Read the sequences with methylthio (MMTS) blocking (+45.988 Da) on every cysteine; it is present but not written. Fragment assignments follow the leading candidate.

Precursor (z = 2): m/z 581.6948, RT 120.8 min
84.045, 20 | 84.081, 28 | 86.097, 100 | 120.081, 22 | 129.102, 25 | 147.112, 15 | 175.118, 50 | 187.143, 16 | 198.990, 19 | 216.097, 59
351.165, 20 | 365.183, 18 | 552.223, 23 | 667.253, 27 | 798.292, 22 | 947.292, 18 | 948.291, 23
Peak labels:
mz,ion
175.118,y1
552.223,y4
667.253,y5
798.292,y6
947.292,y7
216.097,b2
86.097,imm(L/I)
Ranked matches: {"TNCMDCLDR": "99%"}
PTMs: only the fixed ones | Molecular formula: C41H71N13O16S5 | Precursor error: +0.4 ppm | Intensity explained: 59% | Cleavages seen: 5 of 8 | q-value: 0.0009 | Source protein: Phosphatidylinositol-3-phosphatase SAC1 (SAC1, P32368) | Precursor neutral mass: 1161.375 Da | Order not fixed by the main ion series: T1-N2, C6-D8

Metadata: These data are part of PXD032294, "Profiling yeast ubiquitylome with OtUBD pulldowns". This one is from Saccharomyces cerevisiae. The sample: material: whole cell lysate, affinity pulldown eluate; medium: YPD; time: mid-exponential phase. enzyme=trypsin. Instrument: Q Exactive.